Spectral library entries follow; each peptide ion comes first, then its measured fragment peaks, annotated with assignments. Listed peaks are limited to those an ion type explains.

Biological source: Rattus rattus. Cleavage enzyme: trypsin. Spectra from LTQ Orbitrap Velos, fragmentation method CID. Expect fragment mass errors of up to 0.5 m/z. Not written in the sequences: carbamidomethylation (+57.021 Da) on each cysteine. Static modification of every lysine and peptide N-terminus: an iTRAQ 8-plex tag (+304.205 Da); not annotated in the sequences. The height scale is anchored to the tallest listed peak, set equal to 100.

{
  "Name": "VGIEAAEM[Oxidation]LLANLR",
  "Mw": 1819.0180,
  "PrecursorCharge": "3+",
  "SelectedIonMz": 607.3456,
  "data": [[288.24,19,"y2"],[402.27,43,"y3"],[403.30,6,"y3 13C"],[404.36,11,"b1"],[456.27,7,"y4-NH3"],[473.32,100,"y4"],[474.31,20,"y4 13C"],[561.37,60,"b8 2+"],[569.44,5,"y5-NH3"],[574.36,14,"b3"],[586.35,25,"y5"],[617.99,43,"b9 2+"],[674.55,42,"b10 2+"],[699.44,11,"y6"],[703.45,15,"b4"],[710.08,26,"b11 2+"],[774.47,24,"b5"],[823.39,21,"b13 2+"],[845.54,22,"b6"],[974.63,11,"b7"],[1121.59,14,"b8"],[1122.69,5,"b8 13C"]]
}
Match confidence: 0.99

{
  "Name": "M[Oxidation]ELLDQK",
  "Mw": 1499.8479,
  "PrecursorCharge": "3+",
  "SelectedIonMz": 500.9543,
  "data": [[226.22,4,"y1 2+"],[290.35,9,"y2 2+"],[347.87,63,"y3 2+ or b3 2+"],[404.42,40,"y4 2+ or b4 2+"],[451.39,71,"y1"],[562.37,11,"y2-NH3"],[579.40,23,"y2"],[580.54,8,"y2 13C"],[581.31,36,"b2"],[582.32,7,"b2 13C"],[676.44,9,"b3-H2O or y3-H2O"],[677.41,9,"y3-NH3 or b3-NH3"],[694.44,100,"y3 or b3"],[807.52,46,"y4 or b4"],[922.52,7,"b5"]]
}
Match confidence: 0.99

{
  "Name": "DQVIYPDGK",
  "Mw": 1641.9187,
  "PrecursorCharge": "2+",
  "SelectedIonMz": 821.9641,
  "data": [[420.31,63,"b1"],[508.35,91,"y2"],[509.34,16,"y2 13C"],[548.29,41,"b2"],[619.40,20,"a3"],[647.39,74,"b3"],[648.46,15,"b3 13C"],[720.52,86,"y4"],[721.48,19,"y4 13C"],[732.55,10,"a4"],[760.56,82,"b4"],[761.55,18,"b4 13C"],[883.60,68,"y5"],[884.67,28,"y5 13C"],[923.59,100,"b5"],[924.58,30,"b5 13C"],[996.67,48,"y6"],[997.65,13,"y6 13C"],[1095.83,16,"y7"],[1135.62,67,"b7"],[1136.73,29,"b7 13C"],[1206.73,19,"y8-NH3"],[1207.71,13,"y8-NH3 13C"],[1223.79,21,"y8"],[1224.73,10,"y8 13C"]]
}
Match confidence: 0.99

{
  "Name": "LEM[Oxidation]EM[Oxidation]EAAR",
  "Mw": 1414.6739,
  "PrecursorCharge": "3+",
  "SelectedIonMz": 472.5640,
  "data": [[175.09,10,"y1"],[246.21,16,"y2"],[317.29,30,"y3"],[390.34,15,"a1"],[403.34,8,"b4-H2O 2+"],[412.37,10,"b4 2+"],[418.37,100,"b1"],[419.37,9,"b1 13C"],[426.40,14,"y7-H2O 2+"],[428.26,11,"y4-H2O"],[435.28,48,"y7 2+"],[446.27,56,"y4"],[447.36,12,"y4 13C"],[485.78,19,"b5 2+"],[499.77,14,"y8 2+"],[547.34,62,"b2"],[548.30,12,"b2 13C"],[550.40,21,"b6 2+"],[585.74,10,"b7 2+"],[593.30,35,"y5"],[694.47,16,"b3"],[704.32,8,"y6-H2O"],[722.34,31,"y6"],[723.36,13,"y6 13C"],[823.58,8,"b4"]]
}
Match confidence: 0.99